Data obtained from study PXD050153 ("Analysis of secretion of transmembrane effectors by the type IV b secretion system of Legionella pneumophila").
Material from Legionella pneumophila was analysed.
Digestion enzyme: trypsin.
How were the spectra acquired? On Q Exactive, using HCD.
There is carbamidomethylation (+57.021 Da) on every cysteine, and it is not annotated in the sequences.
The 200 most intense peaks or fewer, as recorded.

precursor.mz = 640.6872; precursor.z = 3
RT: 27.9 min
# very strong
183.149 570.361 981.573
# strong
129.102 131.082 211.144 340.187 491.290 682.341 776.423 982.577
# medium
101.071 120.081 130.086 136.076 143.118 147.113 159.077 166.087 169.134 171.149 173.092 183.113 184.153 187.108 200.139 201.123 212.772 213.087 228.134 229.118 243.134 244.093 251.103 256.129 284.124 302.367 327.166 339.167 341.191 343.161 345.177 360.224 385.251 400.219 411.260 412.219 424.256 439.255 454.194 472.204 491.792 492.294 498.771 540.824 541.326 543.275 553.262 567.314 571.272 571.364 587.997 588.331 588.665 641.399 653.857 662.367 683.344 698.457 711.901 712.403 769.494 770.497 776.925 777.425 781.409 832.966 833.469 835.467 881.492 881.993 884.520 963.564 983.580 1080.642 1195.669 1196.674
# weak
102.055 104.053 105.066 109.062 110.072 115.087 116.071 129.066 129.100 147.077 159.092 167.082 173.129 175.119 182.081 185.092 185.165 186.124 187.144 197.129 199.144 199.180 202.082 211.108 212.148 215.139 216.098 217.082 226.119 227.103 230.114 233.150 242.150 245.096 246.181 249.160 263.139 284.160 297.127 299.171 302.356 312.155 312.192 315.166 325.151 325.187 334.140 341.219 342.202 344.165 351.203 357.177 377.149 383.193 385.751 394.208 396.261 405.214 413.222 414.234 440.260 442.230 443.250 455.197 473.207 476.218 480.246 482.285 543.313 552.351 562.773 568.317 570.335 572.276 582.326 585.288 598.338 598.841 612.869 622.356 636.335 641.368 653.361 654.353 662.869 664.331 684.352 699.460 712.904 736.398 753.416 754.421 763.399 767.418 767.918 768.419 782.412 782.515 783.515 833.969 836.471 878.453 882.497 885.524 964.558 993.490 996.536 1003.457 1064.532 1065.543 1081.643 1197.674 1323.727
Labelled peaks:
  147.113 y1
  246.181 y2
  360.224 y3
  570.361 y5
  698.457 y6
  769.494 y7
  385.251 y7++
  884.520 y8
  981.573 y9
  491.290 y9++
  1080.642 y10
  540.824 y10++
  1195.669 y11
  598.338 y11++
  1323.727 y12
  662.367 y12++
  711.901 y13++
  776.423 y14++
  832.966 y15++
  881.492 y16++
  587.997 y16+++
  159.077 b2
  256.129 b3
  129.102 y1-H2O
  130.086 y1-NH3
  341.219 y6-NH3++
  963.564 y9-H2O
  482.285 y9-H2O++
  653.361 y12-H2O++
  653.857 y12-NH3++
  767.418 y14-H2O++
  351.203 b4-H2O
  480.246 b5-H2O
  131.082 a2
  228.134 a3
  169.134 int. VP-CO
  183.149 int. PI-CO
  185.092 int. PD-CO
  197.129 int. VP
  200.139 int. AK
  201.123 int. EV-CO
  211.108 int. EV-H2O
  211.144 int. PI
  213.087 int. PD
  215.139 int. IE-CO
  216.098 int. QD-CO
  229.118 int. EV
  243.134 int. IE
  244.093 int. QD
  284.124 int. PDA
  312.155 int. DVP
  315.166 int. DAK
  325.187 int. PLN
  339.167 int. EVQ-H2O
  340.187 int. PIE
  342.202 int. IEV
  343.161 int. VQD
  357.177 int. EVQ
  383.193 int. VPDA
  412.219 int. PDAK
  424.256 int. PLNV
  439.255 int. PIEV
  442.230 int. VQDV
  472.204 int. EVQD
  567.314 int. PIEVQ
  622.356 int. PDAKPL
  682.341 int. PIEVQD
  101.071 imm Q
  102.055 imm E
  184.153 int. PI-CO iso1
  212.148 int. PI iso1
  245.096 int. QD iso1
  341.191 int. PIE iso1
  344.165 int. VQD iso1
  385.751 y7++ iso1
  413.222 int. PDAK iso1
  440.260 int. PIEV iso1
  473.207 int. EVQD iso1
  491.792 y9++ iso1
  492.294 y9++ iso2
  541.326 y10++ iso1
  568.317 int. PIEVQ iso1
  571.364 y5 iso1
  588.331 y16+++ iso1
  588.665 y16+++ iso2
  598.841 y11++ iso1
  654.353 y12-NH3++ iso1
  662.869 y12++ iso1
  683.344 int. PIEVQD iso1
  684.352 int. PIEVQD iso2
  699.460 y6 iso1
  712.403 y13++ iso1
  712.904 y13++ iso2
  767.918 y14-H2O++ iso1
  768.419 y14-H2O++ iso2
  770.497 y7 iso1
  776.925 y14++ iso1
  777.425 y14++ iso2
  833.469 y15++ iso1
  833.969 y15++ iso2
  881.993 y16++ iso1
  882.497 y16++ iso2
  885.524 y8 iso1
  982.577 y9 iso1
  983.580 y9 iso2
  1081.643 y10 iso1
  1196.674 y11 iso1
  1197.674 y11 iso2
Match: SAPIEVQDVPDAKPLNVK - 99%
PTMs: none
Bond coverage: 15 of 17
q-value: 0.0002
From protein: ABC transporter ATP-binding protein (JBJ86_02285, A0AAN5T0K1)
Observed mass: 1919.040 Da